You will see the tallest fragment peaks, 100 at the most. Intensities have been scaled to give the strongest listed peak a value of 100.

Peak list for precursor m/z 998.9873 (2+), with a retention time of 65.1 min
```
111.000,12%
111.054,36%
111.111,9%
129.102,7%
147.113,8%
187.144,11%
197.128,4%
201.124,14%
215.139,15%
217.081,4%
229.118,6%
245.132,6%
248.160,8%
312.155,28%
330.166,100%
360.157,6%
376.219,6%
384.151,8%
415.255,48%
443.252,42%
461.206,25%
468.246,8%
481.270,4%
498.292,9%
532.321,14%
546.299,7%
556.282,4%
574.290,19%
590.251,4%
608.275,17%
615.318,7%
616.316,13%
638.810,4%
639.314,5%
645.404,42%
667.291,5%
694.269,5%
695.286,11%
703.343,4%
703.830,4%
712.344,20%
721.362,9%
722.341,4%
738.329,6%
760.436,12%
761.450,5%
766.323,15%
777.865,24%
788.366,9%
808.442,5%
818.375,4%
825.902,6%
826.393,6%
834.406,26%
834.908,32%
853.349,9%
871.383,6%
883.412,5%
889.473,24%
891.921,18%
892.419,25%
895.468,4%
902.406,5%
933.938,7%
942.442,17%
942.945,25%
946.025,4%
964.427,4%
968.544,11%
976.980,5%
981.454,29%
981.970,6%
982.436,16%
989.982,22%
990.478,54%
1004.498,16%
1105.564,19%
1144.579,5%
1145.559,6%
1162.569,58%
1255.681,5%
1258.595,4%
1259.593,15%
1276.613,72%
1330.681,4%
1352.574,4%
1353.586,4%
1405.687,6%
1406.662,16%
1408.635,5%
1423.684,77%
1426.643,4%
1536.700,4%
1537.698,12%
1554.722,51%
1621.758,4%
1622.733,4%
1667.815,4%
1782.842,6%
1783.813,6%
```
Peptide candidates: {"ITDIMFNGTDEDLRQTK": "99%"}
Matched intensity: 75% | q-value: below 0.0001 | Observed mass: 1995.960 Da | Order not shown by the fragments: none
Peaks accounted for:
129.102 y1-H2O+
147.113 y1+
187.144 a2+
197.128 b2-H2O+
201.124 int(DI-CO)
215.139 b2+
217.081 int(TD)
229.118 int(DI)
245.132 int(IM)
248.160 y2+
312.155 b3-H2O+
330.166 b3+
360.157 int(DIM)
376.219 y3+
415.255 a4+
443.252 b4+
461.206 int(TDIM)
532.321 y4+
546.299 a5+
556.282 b5-H2O+
574.290 b5+
638.810 y11++
639.314 y11++ iso1
645.404 y5+
703.343 b6-H2O+
703.830 y12-NH3++
712.344 y12++
721.362 b6+
760.436 y6+
777.865 y13++
818.375 b7-NH3+
834.406 y14++
834.908 y14++ iso1
883.412 y15-NH3++
889.473 y7+
891.921 y15++
892.419 b8+
933.938 y16-NH3++
942.442 y16++
942.945 y16++ iso1
989.982 precursor-H2O++
990.478 precursor-NH3++
1004.498 y8+
1162.569 y10+
1258.595 y11-H2O+
1259.593 y11-NH3+
1276.613 y11+
1352.574 b12+
1353.586 b12+ iso1
1406.662 y12-NH3+
1423.684 y12+
1536.700 y13-H2O+
1537.698 y13-NH3+
1554.722 y13+
1621.758 b14+
1667.815 y14+
1782.842 y15+

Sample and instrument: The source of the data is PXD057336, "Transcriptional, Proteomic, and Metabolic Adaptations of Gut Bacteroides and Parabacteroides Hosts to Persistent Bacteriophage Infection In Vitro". Protease for the digest: trypsin. The measurements used Orbitrap Exploris 480 as the mass spectrometer and HCD for fragmentation.